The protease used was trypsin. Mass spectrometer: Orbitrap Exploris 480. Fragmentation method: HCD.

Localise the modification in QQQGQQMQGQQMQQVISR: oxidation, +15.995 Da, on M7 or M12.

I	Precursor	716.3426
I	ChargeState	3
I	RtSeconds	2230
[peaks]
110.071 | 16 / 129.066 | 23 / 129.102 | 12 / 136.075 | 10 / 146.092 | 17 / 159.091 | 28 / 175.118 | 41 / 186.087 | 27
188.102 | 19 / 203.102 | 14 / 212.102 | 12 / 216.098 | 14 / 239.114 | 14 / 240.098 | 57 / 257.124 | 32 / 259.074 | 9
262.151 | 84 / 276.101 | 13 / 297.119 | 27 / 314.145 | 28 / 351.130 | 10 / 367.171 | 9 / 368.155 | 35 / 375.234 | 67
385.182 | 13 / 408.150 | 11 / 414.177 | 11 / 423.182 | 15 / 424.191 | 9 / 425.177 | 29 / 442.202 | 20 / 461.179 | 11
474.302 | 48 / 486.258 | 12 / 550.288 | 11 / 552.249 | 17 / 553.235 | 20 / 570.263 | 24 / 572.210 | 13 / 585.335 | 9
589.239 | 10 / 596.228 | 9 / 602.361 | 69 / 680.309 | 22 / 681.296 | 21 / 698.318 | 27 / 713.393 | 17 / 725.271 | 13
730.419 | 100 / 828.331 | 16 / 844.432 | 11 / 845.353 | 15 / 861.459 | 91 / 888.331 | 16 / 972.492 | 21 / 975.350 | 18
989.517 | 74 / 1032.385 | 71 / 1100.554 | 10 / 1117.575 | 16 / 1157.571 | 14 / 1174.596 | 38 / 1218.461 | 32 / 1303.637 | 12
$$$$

The modified site is M7, giving QQQGQQM[Oxidation]QGQQMQQVISR. Ion evidence (y7 at 861.459, y8 at 989.517 and y10 at 1174.596) fits M7, not M12.

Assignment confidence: almost certain, 99%
Peak assignments: 175.118 -> y1; 262.151 -> y2; 375.234 -> y3; 474.302 -> y4; 602.361 -> y5; 730.419 -> y6; 861.459 -> y7; 989.517 -> y8; 1117.575 -> y9; 1174.596 -> y10; 257.124 -> b2; 385.182 -> b3; 442.202 -> b4; 570.263 -> b5; 698.318 -> b6; 845.353 -> b7; 585.335 -> y5-17; 713.393 -> y6-17; 844.432 -> y7-17; 972.492 -> y8-17; 486.258 -> y8-18(2+); 1100.554 -> y9-17; 550.288 -> y9-18(2+); 1157.571 -> y10-17; 239.114 -> b2-18; 240.098 -> b2-17; 367.171 -> b3-18; 368.155 -> b3-17; 424.191 -> b4-18; 425.177 -> b4-17; 552.249 -> b5-18; 553.235 -> b5-17; 680.309 -> b6-18; 681.296 -> b6-17; 828.331 -> b7-17; 186.087 -> int. QG; 276.101 -> int. QM[Oxidation]; 314.145 -> int. QQG; 461.179 -> int. GQQM[Oxidation]